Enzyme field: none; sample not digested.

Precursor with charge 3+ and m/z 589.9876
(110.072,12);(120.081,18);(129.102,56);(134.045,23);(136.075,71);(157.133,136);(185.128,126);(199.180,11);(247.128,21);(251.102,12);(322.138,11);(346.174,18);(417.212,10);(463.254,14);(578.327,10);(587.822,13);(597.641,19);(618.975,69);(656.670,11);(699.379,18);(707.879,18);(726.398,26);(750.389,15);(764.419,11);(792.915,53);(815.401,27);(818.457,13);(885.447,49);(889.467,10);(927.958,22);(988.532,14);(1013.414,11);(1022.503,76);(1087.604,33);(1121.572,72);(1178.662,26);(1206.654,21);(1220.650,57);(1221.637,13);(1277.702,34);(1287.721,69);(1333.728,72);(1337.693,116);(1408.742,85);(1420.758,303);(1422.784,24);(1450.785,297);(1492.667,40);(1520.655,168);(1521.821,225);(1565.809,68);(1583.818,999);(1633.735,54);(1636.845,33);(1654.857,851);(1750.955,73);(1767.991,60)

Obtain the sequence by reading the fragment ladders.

The precursor has m/z 589.9876 and charge 3+, which gives a neutral mass of 1766.941 Da.

y ladder, read from the C-terminal end, beginning with water plus a proton (19.018):
y1 134.045: +115.027 = D
y2 247.128: +113.083 = L/I
y(n) 885.447: +638.319 = a gap that this step does not resolve
y(n) 1022.503: +137.056 = H
y(n) 1121.572: +99.069 = V
y(n) 1220.650: +99.078 = V
y(n) 1333.728: +113.078 = L/I
y(n) 1420.758: +87.030 = S
y(n) 1583.818: +163.060 = Y
y(n) 1654.857: +71.039 = A
The whole peptide (MH+) lies 113.09 above the last y ion, matching L/I

We read the b series from the N-terminus, starting from a proton (1.007):
b2 185.128: +184.121 = a gap that fits A + L/I (order open)
b(n) 1521.821: +1336.693 = a gap that this step does not resolve
Last b -> MH+ - H2O (whole peptide): 228.12 = a gap that fits D + L/I, or E + V (order open)

From these steps alone: LAYSLVVH<gap 638.319>LD. Leu and Ile weigh the same, so both are written L.

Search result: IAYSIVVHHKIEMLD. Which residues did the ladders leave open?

- HKIEM: calculated 638.321, observed 638.319
Its calculated mass is 1766.939 Da, and the precursor gives 1766.941.

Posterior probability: 99%
Peak assignments: 110.072 = imm H | 134.045 = y1 | 136.075 = imm Y | 157.133 = a2 | 185.128 = b2 | 247.128 = y2 | 251.102 = YS internal | 322.138 = AYS internal | 417.212 = b4-H2O | 463.254 = YSIV internal | 885.447 = y7 | 1022.503 = y8 | 1121.572 = y9 | 1220.650 = y10 | 1333.728 = y11 | 1420.758 = y12 | 1521.821 = b13 | 1565.809 = y13-H2O | 1583.818 = y13 | 1636.845 = y14-H2O | 1654.857 = y14